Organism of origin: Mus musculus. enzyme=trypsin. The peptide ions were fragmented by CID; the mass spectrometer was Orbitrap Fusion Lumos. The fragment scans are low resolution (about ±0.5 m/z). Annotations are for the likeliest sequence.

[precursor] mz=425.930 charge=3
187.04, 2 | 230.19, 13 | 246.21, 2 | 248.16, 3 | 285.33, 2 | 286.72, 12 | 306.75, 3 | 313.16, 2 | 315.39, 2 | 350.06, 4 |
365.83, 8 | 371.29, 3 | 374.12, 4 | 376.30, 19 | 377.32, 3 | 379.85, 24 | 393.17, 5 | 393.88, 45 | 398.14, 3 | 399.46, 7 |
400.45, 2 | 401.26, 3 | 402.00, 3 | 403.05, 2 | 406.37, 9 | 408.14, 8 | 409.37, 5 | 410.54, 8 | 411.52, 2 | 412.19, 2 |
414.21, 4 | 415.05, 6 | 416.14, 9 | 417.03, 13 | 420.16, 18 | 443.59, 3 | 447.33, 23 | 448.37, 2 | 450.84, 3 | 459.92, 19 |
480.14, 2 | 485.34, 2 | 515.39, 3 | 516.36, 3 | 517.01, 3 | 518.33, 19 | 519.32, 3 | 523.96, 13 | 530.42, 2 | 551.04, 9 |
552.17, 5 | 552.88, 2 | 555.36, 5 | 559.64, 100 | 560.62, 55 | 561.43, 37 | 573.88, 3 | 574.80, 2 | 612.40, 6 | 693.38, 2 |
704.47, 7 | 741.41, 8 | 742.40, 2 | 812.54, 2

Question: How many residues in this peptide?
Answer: It contains 8 residues.

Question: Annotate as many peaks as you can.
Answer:
376.30 y1 +K(+229.16)
447.33 y2 +A
518.33 y3 +A
704.47 y5 +GE
416.14 b2 +(+229.16)-SV
286.72 b3++ +R
379.85 b5++ +GE
450.84 b7++ +AA
555.36 b3-NH3
741.41 b5-NH3
406.37 b6-H2O++
420.16 prec-H2O+++
377.32 y1 M+1
448.37 y2 M+1
519.32 y3 M+1
742.40 b5-NH3 M+1

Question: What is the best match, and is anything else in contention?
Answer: (+229.16)-SVRGEAAK(+229.16)
Match confidence: very strong, 99%
Other possibilities: none close

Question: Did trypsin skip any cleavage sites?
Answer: Cleavage was missed after R3, for a total of 1.

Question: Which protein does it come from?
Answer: DnaJ homolog subfamily B member 2 (Dnajb2, Q9QYI5), residues 302 to 309.

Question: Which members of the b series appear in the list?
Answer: b2, b3, b5 and b7.

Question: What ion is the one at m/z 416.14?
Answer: Ion b2 is the peak at m/z 416.14: the first 2 residues (SV), charge 1+.